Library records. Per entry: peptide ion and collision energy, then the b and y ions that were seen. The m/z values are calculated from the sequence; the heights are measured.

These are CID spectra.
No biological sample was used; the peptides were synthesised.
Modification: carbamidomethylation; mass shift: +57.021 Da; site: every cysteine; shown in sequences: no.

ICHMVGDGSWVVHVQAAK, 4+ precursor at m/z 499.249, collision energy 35
[
271.614 [2] b4^2
274.122 [1] b2
289.187 [1] y3
321.149 [10] b5^2
327.190 [7] y6^2
346.535 [3] y9^3
349.659 [1] b6^2
375.545 [2] y10^3
376.724 [6] y7^2
394.552 [2] y11^3
407.173 [9] b7^2
411.181 [10] b3
417.246 [3] y4
426.259 [12] y8^2
432.895 [2] y12^3
435.683 [1] b8^2
451.902 [1] y13^3
479.199 [3] b9^2
484.925 [4] y14^3
516.314 [6] y5
519.298 [14] y9^2
528.605 [6] y15^3
542.221 [10] b4
562.814 [5] y10^2
569.269 [1] b15^3
572.239 [4] b10^2
574.291 [6] y16^3
591.325 [17] y11^2
592.948 [3] b16^3
616.628 [2] b17^3
621.773 [17] b11^2
641.290 [7] b5
648.838 [15] y12^2
653.373 [10] y6
677.349 [100] y13^2
698.311 [8] b6
726.883 [8] y14^2
752.441 [8] y7
792.404 [2] y15^2
813.338 [2] b7
851.510 [3] y8
853.401 [2] b15^2
870.360 [1] b8
888.919 [3] b16^2
957.392 [1] b9
]

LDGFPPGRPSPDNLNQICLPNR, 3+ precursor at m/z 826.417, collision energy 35
[
286.140 [2] b3
386.215 [4] y3
433.208 [4] b4
450.740 [1] y7^2
499.299 [3] y4
507.761 [1] y8^2
512.764 [2] b10^2
530.261 [1] b5
627.314 [1] b6
659.329 [11] y5
675.826 [1] b13^2
678.838 [2] y11^2
684.335 [2] b7
727.364 [6] y12^2
732.367 [5] b14^2
772.413 [8] y6
789.389 [7] b15^2
819.407 [1] y14^2
840.436 [3] b8
853.418 [5] b16^2
897.457 [1] y15^2
900.472 [4] y7
909.960 [8] b17^2
925.968 [4] y16^2
974.495 [9] y17^2
989.976 [2] b18^2
1014.515 [11] y8
1023.021 [100] y18^2
1024.521 [39] b10
1046.518 [6] b19^2
1096.555 [2] y19^2
1125.066 [5] y20^2
1182.579 [1] y21^2
1241.642 [2] y10
]

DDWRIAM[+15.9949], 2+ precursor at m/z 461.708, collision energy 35
[
166.053 [51] y1
231.061 [31] b2
237.090 [41] y2
343.666 [3] b5^2
346.681 [27] y5^2
350.174 [25] y3
379.185 [9] b6^2
404.195 [7] y6^2
417.140 [14] b3
506.276 [52] y4
573.242 [33] b4
686.326 [55] b5
692.355 [89] y5
757.363 [100] b6
]

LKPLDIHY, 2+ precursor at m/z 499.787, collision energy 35
[
182.081 [11] y1
242.186 [25] b2
319.140 [2] y2
379.198 [5] y6^2
409.250 [18] b7^2
432.224 [11] y3
443.245 [4] y7^2
547.251 [1] y4
567.350 [9] b5
757.388 [100] y6
817.493 [20] b7
885.483 [1] y7
]

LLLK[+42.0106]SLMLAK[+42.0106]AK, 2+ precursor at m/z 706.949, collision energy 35
[
218.150 [6] y2
227.175 [3] b2
340.259 [7] b3
355.744 [2] b6^2
388.255 [51] y3
421.264 [1] b7^2
459.293 [48] y4
477.806 [1] b8^2
510.365 [25] b4
513.325 [1] b9^2
537.323 [8] y9^2
572.377 [51] y5
593.865 [100] y10^2
597.397 [13] b5
598.378 [7] b10^2
633.896 [10] b11^2
650.407 [9] y11^2
703.417 [4] y6
816.501 [19] y7
841.522 [17] b7
903.533 [59] y8
954.606 [20] b8
1025.643 [16] b9
1073.639 [21] y9
1186.723 [8] y10
1195.748 [10] b10
1266.785 [21] b11
]

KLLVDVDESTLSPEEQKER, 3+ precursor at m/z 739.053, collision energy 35
[
242.186 [1] b2
304.162 [2] y2
355.270 [3] b3
409.704 [1] y6^2
432.257 [3] y3
454.339 [6] b4
456.755 [2] b8^2
458.230 [23] y7^2
501.746 [17] y8^2
550.795 [3] b10^2
558.288 [4] y9^2
560.315 [5] y4
569.366 [6] b5
607.337 [2] b11^2
608.812 [2] y10^2
650.853 [4] b12^2
652.328 [8] y11^2
668.434 [8] b6
689.358 [7] y5
699.380 [3] b13^2
716.849 [13] y12^2
774.363 [11] y13^2
783.461 [7] b7
818.400 [6] y6
823.897 [24] y14^2
881.411 [40] y15^2
912.504 [5] b8
915.453 [63] y7
930.945 [48] y16^2
987.487 [100] y17^2
999.536 [2] b9
1002.485 [33] y8
1021.020 [3] b18^2
1044.029 [94] y18^2
1100.583 [11] b10
1115.569 [5] y9
1213.667 [6] b11
1216.617 [2] y10
1300.699 [7] b12
1303.649 [4] y11
]

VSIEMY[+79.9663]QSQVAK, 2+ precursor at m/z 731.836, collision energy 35
[
218.150 [8] y2
300.192 [3] b3
317.218 [14] y3
330.687 [6] y6^2
429.234 [18] b4
445.277 [17] y4
452.202 [2] y7^2
517.722 [9] y8^2
532.309 [31] y5
560.275 [9] b5
582.244 [18] y9^2
638.786 [99] y10^2
660.367 [36] y6
682.302 [42] y11^2
803.305 [14] b6
903.397 [78] y7
931.363 [15] b7
1018.395 [10] b8
1034.438 [100] y8
1146.454 [37] b9
1163.480 [28] y9
1245.522 [30] b10
1276.564 [4] y10
1316.559 [19] b11
1363.596 [1] y11
]

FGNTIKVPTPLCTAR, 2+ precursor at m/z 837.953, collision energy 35
[
319.140 [2] b3
420.188 [3] b4
533.272 [6] b5
571.821 [2] y10^2
661.367 [3] b6
715.379 [2] b13^2
717.371 [7] y6
735.909 [1] y13^2
760.435 [35] b7
764.419 [1] y14^2
818.419 [2] y7
915.472 [100] y8
958.536 [3] b9
1014.540 [31] y9
1142.635 [29] y10
1255.719 [3] y11
]

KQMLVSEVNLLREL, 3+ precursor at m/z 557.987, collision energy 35
[
261.145 [4] y2
322.211 [3] y5^2
379.232 [5] y6^2
408.718 [3] b7^2
417.246 [23] y3
428.766 [5] y7^2
458.252 [15] b8^2
493.287 [3] y8^2
501.285 [6] b4
515.273 [14] b9^2
530.330 [53] y4
536.803 [6] y9^2
571.816 [16] b10^2
600.354 [12] b5
628.358 [9] b11^2
642.880 [1] y11^2
643.414 [9] y5
687.386 [1] b6
706.408 [48] b12^2
757.457 [21] y6
770.929 [100] b13^2
772.429 [21] y13^2
816.428 [13] b7
856.525 [1] y7
915.497 [4] b8
1029.540 [2] b9
]